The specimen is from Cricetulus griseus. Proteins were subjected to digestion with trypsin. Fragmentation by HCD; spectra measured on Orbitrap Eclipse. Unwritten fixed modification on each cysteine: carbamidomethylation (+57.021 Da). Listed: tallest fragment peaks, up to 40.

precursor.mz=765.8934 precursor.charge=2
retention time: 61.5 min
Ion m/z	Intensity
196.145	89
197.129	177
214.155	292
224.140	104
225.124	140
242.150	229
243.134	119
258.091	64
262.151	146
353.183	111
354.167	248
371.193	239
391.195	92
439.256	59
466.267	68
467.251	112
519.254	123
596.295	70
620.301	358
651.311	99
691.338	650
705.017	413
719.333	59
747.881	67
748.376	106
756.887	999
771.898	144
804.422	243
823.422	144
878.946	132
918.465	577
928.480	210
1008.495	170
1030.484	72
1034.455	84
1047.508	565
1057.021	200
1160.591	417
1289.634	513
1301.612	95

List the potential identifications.
- QLELENLATQESR, probability 99%

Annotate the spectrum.
- y2, 262.151
- y3, 391.195
- y4, 519.254
- y5, 620.301
- y6, 691.338
- y7, 804.422
- y8, 918.465
- y9, 1047.508
- y10, 1160.591
- y11, 1289.634
- b2, 242.150
- b3, 371.193
- y9-NH3, 1030.484
- b2-H2O, 224.140
- b2-NH3, 225.124
- b3-H2O, 353.183
- b3-NH3, 354.167
- b4-H2O, 466.267
- b4-NH3, 467.251
- b5-NH3, 596.295
- b7-NH3, 823.422
- a2, 214.155
- precursor-H2O^2, 756.887
- internal-LE, 243.134

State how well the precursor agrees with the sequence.
The theoretical m/z is 765.8916, which gives an error of +2.4 ppm.

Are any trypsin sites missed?
There are none.

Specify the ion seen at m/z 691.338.
The peak at m/z 691.338 comes from y6, that is, the last 6 residues (ATQESR), charge 1+.